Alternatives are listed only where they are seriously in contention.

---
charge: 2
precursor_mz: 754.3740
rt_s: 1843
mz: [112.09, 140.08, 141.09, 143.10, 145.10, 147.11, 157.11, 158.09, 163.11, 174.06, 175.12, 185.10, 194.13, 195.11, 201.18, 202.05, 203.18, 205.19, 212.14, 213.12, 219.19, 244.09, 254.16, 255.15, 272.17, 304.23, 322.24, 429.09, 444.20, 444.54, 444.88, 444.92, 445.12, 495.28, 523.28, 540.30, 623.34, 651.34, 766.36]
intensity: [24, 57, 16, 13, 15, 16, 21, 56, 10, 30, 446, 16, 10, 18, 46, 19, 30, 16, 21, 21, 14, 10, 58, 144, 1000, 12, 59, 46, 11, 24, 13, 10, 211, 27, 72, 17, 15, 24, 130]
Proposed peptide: (+304.21)-W(+31.99)QDIQNDPR - 0.90
Mods: an iTRAQ 8-plex tag on the N-terminus and dioxidation on W1; Calculated monoisotopic mass: 1506.7370 Da; Bonds covered: 5 of 8; Observed mass: 1506.733 Da
Explained peaks: 175.12 = y1+, 272.17 = y2+, 523.28 = b1+, 651.34 = b2+, 766.36 = b3+, 157.11 = y1-H2O+, 158.09 = y1-NH3+, 254.16 = y2-H2O+, 255.15 = y2-NH3+, 495.28 = a1+, 623.34 = a2+, 244.09 = int QD, 112.09 = imm(R-NH3)

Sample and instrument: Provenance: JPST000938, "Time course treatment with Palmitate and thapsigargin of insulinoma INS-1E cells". Sample source (organism): Rattus rattus. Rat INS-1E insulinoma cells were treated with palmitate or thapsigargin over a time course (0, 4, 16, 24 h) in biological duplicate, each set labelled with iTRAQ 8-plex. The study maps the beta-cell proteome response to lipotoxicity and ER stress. Experimental condition: material: INS-1E insulinoma cells; strain: INS-1E. Enzyme: trypsin. The instrument was LTQ Orbitrap Velos, and the fragmentation method was HCD.